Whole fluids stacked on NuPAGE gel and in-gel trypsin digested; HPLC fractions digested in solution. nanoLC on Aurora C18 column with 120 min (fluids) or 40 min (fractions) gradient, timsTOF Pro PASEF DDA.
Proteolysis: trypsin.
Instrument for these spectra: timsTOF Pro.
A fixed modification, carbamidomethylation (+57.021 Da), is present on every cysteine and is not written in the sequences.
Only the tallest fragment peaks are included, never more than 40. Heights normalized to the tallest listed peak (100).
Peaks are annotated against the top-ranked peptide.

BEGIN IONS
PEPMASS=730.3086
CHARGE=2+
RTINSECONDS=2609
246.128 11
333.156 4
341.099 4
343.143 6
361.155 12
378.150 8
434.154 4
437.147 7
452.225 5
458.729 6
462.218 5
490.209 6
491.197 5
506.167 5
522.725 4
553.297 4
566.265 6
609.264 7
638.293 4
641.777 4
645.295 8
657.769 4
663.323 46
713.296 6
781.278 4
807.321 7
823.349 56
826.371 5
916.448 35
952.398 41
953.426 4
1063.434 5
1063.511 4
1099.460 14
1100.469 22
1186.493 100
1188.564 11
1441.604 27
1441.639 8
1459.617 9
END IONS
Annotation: a2 = 246.128 | a3 = 333.156 | b3-H2O = 343.143 | b3 = 361.155 | internal FEC = 437.147 | y3 = 452.225 | b4-H2O = 490.209 | y4 = 566.265 | y10-NH3^2 = 641.777 | y5 = 663.323 | y6 = 823.349 | y7 = 952.398 | y8 = 1099.460 | y9 = 1186.493 | precursor = 1459.617
Best match: CLSFECPNNYR (confidence 0.99)
Elemental formula: C61H90N18O20S2; Explained intensity: 62%; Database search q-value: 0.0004; Protein: Fibulin-1 (fbln1, A0A8D0D4E3); Protein positions: 534-544; Order taken from the database: C1-L2, N9-R11